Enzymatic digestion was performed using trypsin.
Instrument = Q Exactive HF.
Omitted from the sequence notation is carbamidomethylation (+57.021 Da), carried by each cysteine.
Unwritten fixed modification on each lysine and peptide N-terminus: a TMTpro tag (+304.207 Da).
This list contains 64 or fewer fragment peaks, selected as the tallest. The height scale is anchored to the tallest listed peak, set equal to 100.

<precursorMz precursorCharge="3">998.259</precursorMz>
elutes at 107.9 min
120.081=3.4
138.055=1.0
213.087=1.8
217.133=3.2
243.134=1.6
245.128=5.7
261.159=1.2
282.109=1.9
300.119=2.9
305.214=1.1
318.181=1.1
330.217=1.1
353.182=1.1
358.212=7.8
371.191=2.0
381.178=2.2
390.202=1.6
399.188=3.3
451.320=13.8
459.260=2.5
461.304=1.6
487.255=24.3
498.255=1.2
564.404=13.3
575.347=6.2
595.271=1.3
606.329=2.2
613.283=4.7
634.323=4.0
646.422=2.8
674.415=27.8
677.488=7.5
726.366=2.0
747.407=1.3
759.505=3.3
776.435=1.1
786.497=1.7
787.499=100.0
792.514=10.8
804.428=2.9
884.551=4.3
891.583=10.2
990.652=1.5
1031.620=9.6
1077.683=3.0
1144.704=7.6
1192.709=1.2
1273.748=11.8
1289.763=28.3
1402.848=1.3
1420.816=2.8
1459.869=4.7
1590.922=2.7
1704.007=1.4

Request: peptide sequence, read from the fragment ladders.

The neutral mass is 2991.755 Da for the 3+ precursor at m/z 998.259.

Starting from water plus a proton (19.018), the y series reads from the C-terminus:
y1 451.320: +432.302 = K(+304.21)
y2 564.404: +113.084 = L/I
y3 677.488: +113.084 = L/I
y4 792.514: +115.026 = D
y5 891.583: +99.069 = V
y6 990.652: +99.069 = V
y7 1077.683: +87.031 = S
y8 1192.709: +115.026 = D
y9 1289.763: +97.054 = P
y10 1402.848: +113.085 = L/I
y11 1459.869: +57.021 = G
Interval from the last y ion to the full peptide (MH+): 1532.89 = a gap, not read here

b ions: N-terminus first, starting mass one proton (1.007):
b 461.304: +460.297 = a gap, perhaps R, or G + V, after taking off the terminal +304.21
b 575.347: +114.043 = N
b 674.415: +99.068 = V
b 787.499: +113.084 = L/I
b 884.551: +97.052 = P
b 1031.620: +147.069 = F
b 1144.704: +113.084 = L/I
b 1273.748: +129.044 = E
b 1420.816: +147.068 = F
b 1590.922: +170.106 = a gap, perhaps A + V, or G + L/I
b 1704.007: +113.085 = L/I

Joining the ladders at b 1420.816 and y 1459.869: 113.08 = L/I

So far the sequence reads [460.297]NVLPFLEFLGLPDSVVDLLK, with masses in place of the unread parts. L = Leu or Ile.

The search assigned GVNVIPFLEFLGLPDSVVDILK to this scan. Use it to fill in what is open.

The gap of 460.297 is [TMTpro]-GV, calculated 460.297.
Total: 2991.755 Da calculated, 2991.755 Da from the precursor.

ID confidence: confident
Matched peaks: 120.081 is immonium F | 213.087 is internal PD | 217.133 is internal PF-28 | 243.134 is internal LE | 245.128 is internal PF | 261.159 is internal FL | 282.109 is internal PDS-18 | 300.119 is internal PDS | 305.214 is tag ion | 318.181 is internal FLG | 358.212 is internal IPF | 390.202 is internal FLE | 399.188 is internal PDSV | 451.320 is y1 | 461.304 is b2 | 487.255 is internal PFLE | 498.255 is internal PDSVV | 564.404 is y2 | 575.347 is b3 | 613.283 is internal PDSVVD | 634.323 is internal PFLEF | 646.422 is a4 | 674.415 is b4 | 677.488 is y3 | 747.407 is internal PFLEFL | 759.505 is a5 | 787.499 is b5 | 792.514 is y4 | 884.551 is b6 | 891.583 is y5 | 990.652 is y6 | 1031.620 is b7 | 1077.683 is y7 | 1144.704 is b8 | 1192.709 is y8 | 1273.748 is b9 | 1289.763 is y9 | 1402.848 is y10 | 1420.816 is b10 | 1459.869 is y11 | 1590.922 is b12 | 1704.007 is b13